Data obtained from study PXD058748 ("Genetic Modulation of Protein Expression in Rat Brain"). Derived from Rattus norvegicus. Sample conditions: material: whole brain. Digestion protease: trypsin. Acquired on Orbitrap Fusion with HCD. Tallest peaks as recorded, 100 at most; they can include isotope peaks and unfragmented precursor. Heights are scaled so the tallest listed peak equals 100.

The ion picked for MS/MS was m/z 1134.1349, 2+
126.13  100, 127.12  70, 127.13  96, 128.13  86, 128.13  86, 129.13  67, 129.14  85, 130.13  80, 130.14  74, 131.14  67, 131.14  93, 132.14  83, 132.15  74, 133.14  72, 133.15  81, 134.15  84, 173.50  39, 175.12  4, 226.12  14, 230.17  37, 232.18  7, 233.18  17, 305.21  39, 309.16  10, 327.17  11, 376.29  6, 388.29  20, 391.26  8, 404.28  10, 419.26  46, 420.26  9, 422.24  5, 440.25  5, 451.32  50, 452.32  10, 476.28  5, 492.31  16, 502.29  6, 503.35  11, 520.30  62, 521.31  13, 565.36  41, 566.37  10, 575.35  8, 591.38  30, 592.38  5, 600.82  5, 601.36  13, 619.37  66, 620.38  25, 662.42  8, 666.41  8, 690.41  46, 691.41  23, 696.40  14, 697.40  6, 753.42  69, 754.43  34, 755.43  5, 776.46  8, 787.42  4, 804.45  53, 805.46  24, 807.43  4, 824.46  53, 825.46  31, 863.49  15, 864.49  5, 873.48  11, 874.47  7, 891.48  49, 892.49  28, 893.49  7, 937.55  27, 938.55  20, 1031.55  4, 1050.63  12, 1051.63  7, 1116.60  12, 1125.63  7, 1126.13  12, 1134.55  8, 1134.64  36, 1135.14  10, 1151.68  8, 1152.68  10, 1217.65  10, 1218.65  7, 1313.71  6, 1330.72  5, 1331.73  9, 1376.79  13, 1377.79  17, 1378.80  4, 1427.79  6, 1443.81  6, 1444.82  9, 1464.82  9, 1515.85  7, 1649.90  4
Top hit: [TMTpro]-NTVANSPQTLLAGMNK[TMTpro]
Estimated confidence: 0.99
Modifications: a TMTpro tag on the N-terminus and a TMTpro tag on K16
Monoisotopic mass: 2266.2600 Da
Error: -2.1 ppm
Annotation: 451.32 y1, 565.36 y2, 696.40 y3, 753.42 y4, 824.46 y5, 937.55 y6, 1050.63 y7, 1151.68 y8, 1376.79 y10, 419.26 b1, 520.30 b2, 619.37 b3, 690.41 b4, 804.45 b5, 891.48 b6, 1116.60 b8, 1217.65 b9, 1330.72 b10, 1443.81 b11, 807.43 y5-NH3, 502.29 b2-H2O, 601.36 b3-H2O, 787.42 b5-NH3, 873.48 b6-H2O, 391.26 a1, 492.31 a2, 591.38 a3, 662.42 a4, 776.46 a5, 863.49 a6, 1125.63 precursor-NH3^2+, 226.12 internal PQ, 309.16 internal PQT-H2O, 327.17 internal PQT, 440.25 internal PQTL, 305.21 tag ion, 126.13 reporter ion, 127.12 reporter ion, 127.13 reporter ion, 128.13 reporter ion, 128.13 reporter ion, 129.13 reporter ion, 129.14 reporter ion, 130.13 reporter ion, 130.14 reporter ion, 131.14 reporter ion, 131.14 reporter ion, 132.14 reporter ion, 132.15 reporter ion, 133.14 reporter ion, 133.15 reporter ion, 134.15 reporter ion, 420.26 b1 iso1, 452.32 y1 iso1, 521.31 b2 iso1, 566.37 y2 iso1, 592.38 a3 iso1, 620.38 b3 iso1, 691.41 b4 iso1, 697.40 y3 iso1, 754.43 y4 iso1, 755.43 y4 iso2, 805.46 b5 iso1, 825.46 y5 iso1, 864.49 a6 iso1, 874.47 b6-H2O iso1, 892.49 b6 iso1, 893.49 b6 iso2, 938.55 y6 iso1, 1051.63 y7 iso1, 1126.13 precursor-NH3^2+ iso1, 1152.68 y8 iso1, 1218.65 b9 iso1, 1377.79 y10 iso1, 1378.80 y10 iso2, 1444.82 b11 iso1